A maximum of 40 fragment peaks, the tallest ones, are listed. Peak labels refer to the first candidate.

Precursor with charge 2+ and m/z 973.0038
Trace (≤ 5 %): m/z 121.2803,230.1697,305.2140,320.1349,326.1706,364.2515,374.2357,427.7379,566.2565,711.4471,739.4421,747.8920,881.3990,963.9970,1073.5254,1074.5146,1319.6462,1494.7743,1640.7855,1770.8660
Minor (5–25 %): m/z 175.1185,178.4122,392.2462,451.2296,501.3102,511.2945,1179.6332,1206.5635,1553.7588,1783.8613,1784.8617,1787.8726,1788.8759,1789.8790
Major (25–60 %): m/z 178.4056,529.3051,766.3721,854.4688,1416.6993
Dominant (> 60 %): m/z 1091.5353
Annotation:
y1 +R: 175.1185
y3 +FE: 451.2296
y4 +D: 566.2565
y6 +TV: 766.3721
y7 +D: 881.3990
y9 +PI: 1091.5353
y10 +D: 1206.5635
y11 +L: 1319.6462
y12 +P: 1416.6993
y13 +H: 1553.7588
b1 +(+304.21)-S: 392.2462
b2 +H: 529.3051
b4 +PL: 739.4421
b5 +D: 854.4688
b8 +PID: 1179.6332
b11 +TVD: 1494.7743
b11^2: 747.8920
y9-H2O: 1073.5254
y9-NH3: 1074.5146
b2-H2O: 511.2945
a1: 364.2515
a2: 501.3102
a4: 711.4471
precursor-H2O^2: 963.9970
internal-PLD: 326.1706
whole tag: 305.2140
Likeliest peptide: (+304.21)-SHPLDPIDTVDFER
Assignment confidence: 0.99
PTMs: a TMTpro tag on the N-terminus
Molecular formula: C80[13C]7H134N20[15N]2O28
Calculated mass: 1943.9913 Da
Error: +0.9 ppm
Explained intensity: 78%
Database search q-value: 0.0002
Protein: Glutamine--tRNA ligase (QARS1, P47897)
Residues the ladder does not order: P6-I7, T9-V10, F12-E13

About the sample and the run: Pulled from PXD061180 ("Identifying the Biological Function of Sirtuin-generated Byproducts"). Sampled organism(s): Homo sapiens. The sample: strain: HCT116; material: cell lysate; extract: soluble fraction after 48-58 °C heat gradient; multiplexed treatments: water control, O-acetyl-ADP-ribose, ADP-ribose, nicotinamide, NAD, AMP (1 mM each). Enzyme: trypsin. Acquisition details: instrument Orbitrap Fusion Lumos, fragmentation HCD.